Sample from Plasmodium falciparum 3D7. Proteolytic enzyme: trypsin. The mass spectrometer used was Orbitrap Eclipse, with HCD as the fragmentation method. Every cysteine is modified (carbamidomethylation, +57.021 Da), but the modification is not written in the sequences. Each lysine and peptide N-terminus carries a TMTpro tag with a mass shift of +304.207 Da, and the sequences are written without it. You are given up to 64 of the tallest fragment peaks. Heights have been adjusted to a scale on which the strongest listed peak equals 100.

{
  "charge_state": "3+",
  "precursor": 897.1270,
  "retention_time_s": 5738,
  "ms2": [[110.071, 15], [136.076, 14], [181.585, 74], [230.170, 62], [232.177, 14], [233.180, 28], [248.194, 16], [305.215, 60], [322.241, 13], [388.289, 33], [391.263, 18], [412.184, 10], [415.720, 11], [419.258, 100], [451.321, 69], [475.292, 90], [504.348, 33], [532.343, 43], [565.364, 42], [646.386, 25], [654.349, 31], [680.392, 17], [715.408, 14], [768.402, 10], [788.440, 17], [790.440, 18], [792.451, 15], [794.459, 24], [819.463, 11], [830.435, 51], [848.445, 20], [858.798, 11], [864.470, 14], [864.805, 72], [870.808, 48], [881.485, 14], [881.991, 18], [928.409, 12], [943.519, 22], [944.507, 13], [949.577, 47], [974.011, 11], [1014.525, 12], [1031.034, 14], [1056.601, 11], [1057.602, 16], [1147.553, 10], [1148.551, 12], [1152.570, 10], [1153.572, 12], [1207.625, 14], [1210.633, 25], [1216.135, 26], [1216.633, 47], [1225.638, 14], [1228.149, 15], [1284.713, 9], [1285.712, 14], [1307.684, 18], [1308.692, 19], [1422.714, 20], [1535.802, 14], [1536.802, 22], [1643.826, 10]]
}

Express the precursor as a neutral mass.
2688.359 Da [(m/z − 1.00728) × 3].

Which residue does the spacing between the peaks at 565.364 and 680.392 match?
The interval measures 115.028 and matches aspartate (D), residue mass 115.027.

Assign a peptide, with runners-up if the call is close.
NINS(ph)DIIIDENDIRDNK
Probability: 0.99

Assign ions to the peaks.
- y1 +K, 451.321
- y2 +N, 565.364
- y3 +D, 680.392
- y5 +IR, 949.577
- y5^2, 475.292
- y8 +END, 1307.684
- y8^2, 654.349
- y9 +D, 1422.714
- y10 +I, 1535.802
- y10^2, 768.402
- y12^2 +II, 881.485
- b1 +N, 419.258
- b2 +I, 532.343
- b3 +N, 646.386
- b5 +S(ph)D, 928.409
- y4-NH3, 819.463
- b4-H3PO4, 715.408
- b5-H3PO4, 830.435
- b6-H3PO4, 943.519
- b7-H3PO4, 1056.601
- b9-H3PO4, 1284.713
- a1, 391.263
- a2, 504.348
- precursor-H3PO4^3, 864.470
- cleaved tag, 305.215
- y12^2+i, 881.991
- b9-H3PO4+i, 1285.712
- y8+i, 1308.692
- y10+i, 1536.802

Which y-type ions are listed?
y1, y2, y3, y5, y8, y9, y10 and y12.